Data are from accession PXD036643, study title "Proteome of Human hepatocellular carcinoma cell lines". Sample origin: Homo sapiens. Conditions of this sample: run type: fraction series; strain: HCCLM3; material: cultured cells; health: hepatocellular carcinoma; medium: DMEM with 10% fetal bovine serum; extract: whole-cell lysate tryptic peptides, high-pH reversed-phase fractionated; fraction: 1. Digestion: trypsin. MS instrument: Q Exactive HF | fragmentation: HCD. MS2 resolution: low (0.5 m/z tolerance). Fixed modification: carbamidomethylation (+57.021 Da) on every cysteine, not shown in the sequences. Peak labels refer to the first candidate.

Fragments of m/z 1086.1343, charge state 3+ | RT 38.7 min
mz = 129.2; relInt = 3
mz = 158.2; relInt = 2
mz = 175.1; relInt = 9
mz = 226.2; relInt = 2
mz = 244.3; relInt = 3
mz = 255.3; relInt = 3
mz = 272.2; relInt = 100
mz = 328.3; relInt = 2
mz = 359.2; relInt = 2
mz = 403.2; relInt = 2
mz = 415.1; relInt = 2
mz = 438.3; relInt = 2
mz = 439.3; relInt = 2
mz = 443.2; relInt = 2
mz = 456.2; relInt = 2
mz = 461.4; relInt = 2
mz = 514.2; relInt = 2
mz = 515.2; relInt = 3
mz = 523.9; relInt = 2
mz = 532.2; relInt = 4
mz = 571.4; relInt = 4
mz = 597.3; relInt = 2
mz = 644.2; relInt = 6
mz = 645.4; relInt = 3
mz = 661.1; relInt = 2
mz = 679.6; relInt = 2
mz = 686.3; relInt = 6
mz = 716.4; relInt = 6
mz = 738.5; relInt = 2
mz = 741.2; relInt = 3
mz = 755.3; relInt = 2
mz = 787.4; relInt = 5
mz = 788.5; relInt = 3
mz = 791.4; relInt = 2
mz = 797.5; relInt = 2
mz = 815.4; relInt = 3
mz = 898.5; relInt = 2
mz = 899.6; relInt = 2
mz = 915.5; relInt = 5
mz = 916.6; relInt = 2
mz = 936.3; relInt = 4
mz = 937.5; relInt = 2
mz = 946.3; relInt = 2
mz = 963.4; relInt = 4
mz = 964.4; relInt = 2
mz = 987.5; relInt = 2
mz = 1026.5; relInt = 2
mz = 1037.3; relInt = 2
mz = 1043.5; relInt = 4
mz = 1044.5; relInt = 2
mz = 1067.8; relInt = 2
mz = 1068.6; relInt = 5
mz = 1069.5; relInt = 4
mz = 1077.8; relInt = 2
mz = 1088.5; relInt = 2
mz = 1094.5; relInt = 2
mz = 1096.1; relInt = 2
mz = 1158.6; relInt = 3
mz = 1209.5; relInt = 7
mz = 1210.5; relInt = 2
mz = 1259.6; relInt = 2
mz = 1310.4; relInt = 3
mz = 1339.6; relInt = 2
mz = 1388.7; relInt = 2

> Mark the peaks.
175.1 -> y1+ +R; 532.2 -> y5+; 716.4 -> y7+ +AL; 787.4 -> y8+ +A; 915.5 -> y9+ +Q; 1043.5 -> y10+ +K; 1158.6 -> y11+ +D; 1388.7 -> y13+ +ET; 456.2 -> b4+; 571.4 -> b5+ +D; 686.3 -> b6+ +D; 963.4 -> b8+ +YN; 1094.5 -> b9+ +M; 1209.5 -> b10+ +D; 791.4 -> b13++ +ENE; 272.2 -> y2-H2O+; 514.2 -> y5-H2O+; 515.2 -> y5-NH3+; 898.5 -> y9-NH3+; 788.5 -> y8+ isotope; 899.6 -> y9-NH3+ isotope; 916.6 -> y9+ isotope; 964.4 -> b8+ isotope; 1044.5 -> y10+ isotope; 1210.5 -> b10+ isotope

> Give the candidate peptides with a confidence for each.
{"LRGEDDYNMDENEAESETDKQAALAGNDR": 0.99}

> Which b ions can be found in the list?
b4, b5, b6, b8, b9, b10 and b13.

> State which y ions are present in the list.
y1, y5, y7, y8, y9, y10, y11 and y13.